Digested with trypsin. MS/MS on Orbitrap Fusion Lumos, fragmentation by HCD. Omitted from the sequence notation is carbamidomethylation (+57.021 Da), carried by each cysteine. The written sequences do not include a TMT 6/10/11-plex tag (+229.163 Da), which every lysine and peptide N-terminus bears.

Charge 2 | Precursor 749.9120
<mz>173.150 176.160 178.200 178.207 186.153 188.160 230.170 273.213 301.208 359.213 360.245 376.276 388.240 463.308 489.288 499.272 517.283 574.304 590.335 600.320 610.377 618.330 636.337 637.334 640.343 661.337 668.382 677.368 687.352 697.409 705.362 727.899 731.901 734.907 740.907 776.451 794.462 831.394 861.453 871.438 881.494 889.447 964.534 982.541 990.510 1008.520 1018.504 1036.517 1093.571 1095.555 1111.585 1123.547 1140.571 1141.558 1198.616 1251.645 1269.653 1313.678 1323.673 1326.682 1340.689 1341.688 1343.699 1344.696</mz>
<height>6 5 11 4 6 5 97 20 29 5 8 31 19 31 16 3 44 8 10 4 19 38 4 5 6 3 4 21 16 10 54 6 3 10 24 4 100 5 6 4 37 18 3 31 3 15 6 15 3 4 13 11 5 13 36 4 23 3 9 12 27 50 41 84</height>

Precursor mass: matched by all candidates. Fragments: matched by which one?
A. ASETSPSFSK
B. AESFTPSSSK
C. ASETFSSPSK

Chosen: A (ASETSPSFSK).

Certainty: 99%
Ions assigned: 794.462 is y5; 230.170 is tag ion; 705.362 is b5; 517.283 is b3; 618.330 is b4; 881.494 is y6; 1198.616 is y9; 982.541 is y7; 463.308 is y2; 376.276 is y1; 301.208 is b1; 740.907 is p-H2O(2+); 677.368 is a5; 273.213 is a1; 610.377 is y3; 388.240 is b2; 889.447 is b7; 489.288 is a3; 687.352 is b5-H2O; 1008.520 is a8; 1036.517 is b8; 1111.585 is y8; 1123.547 is b9; 590.335 is a4; 697.409 is y4; 360.245 is a2; 861.453 is a7; 1018.504 is b8-H2O; 871.438 is b7-H2O; 600.320 is b4-H2O; 1095.555 is a9; 776.451 is y5-H2O; 499.272 is b3-H2O; 1093.571 is y8-H2O; 964.534 is y7-H2O